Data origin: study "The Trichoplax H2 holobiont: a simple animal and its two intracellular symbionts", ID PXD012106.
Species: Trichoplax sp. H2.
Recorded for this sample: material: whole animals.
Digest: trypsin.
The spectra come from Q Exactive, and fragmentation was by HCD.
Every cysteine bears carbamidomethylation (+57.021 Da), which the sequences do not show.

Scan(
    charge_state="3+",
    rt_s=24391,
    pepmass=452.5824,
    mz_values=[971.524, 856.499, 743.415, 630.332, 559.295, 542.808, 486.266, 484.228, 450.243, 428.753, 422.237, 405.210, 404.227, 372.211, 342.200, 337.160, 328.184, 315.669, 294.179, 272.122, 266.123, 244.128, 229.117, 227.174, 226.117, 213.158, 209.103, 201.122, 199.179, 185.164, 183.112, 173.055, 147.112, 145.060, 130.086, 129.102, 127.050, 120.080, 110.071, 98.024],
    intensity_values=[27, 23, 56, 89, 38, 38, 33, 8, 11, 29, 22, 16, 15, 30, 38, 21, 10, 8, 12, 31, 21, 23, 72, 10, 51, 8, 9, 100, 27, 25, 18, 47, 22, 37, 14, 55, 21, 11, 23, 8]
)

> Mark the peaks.
201.122 -> LD-CO internal, 630.332 -> y(5)+, 229.117 -> LD internal, 743.415 -> y(6)+, 129.102 -> y(1)-H2O+, 173.055 -> b(2)+, 342.200 -> LDI internal, 559.295 -> y(4)+, 542.808 -> y(9)++, 145.060 -> a(2)+, 486.266 -> y(8)++, 272.122 -> b(3)+, 372.211 -> y(6)++, 428.753 -> y(7)++, 971.524 -> y(8)+, 199.179 -> II-CO internal, 185.164 -> VL-CO internal, 856.499 -> y(7)+, 244.128 -> a(3)+, 110.071 -> Imm-H, 147.112 -> y(1)+, 422.237 -> y(3)+, 266.123 -> HQ internal, 337.160 -> AHQ internal, 405.210 -> y(3)-NH3+, 404.227 -> y(3)-H2O+, 130.086 -> y(1)-NH3+, 294.179 -> y(2)+, 450.243 -> IAHQ internal, 120.080 -> Imm-F, 328.184 -> VLD internal, 227.174 -> II internal, 209.103 -> AH internal, 315.669 -> y(5)++, 213.158 -> VL internal, 484.228 -> AHQF internal

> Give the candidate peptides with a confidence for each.
1. DGVLDIIAHQFK: 0.99

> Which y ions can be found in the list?
y1, y2, y3, y4, y5, y6, y7, y8 and y9.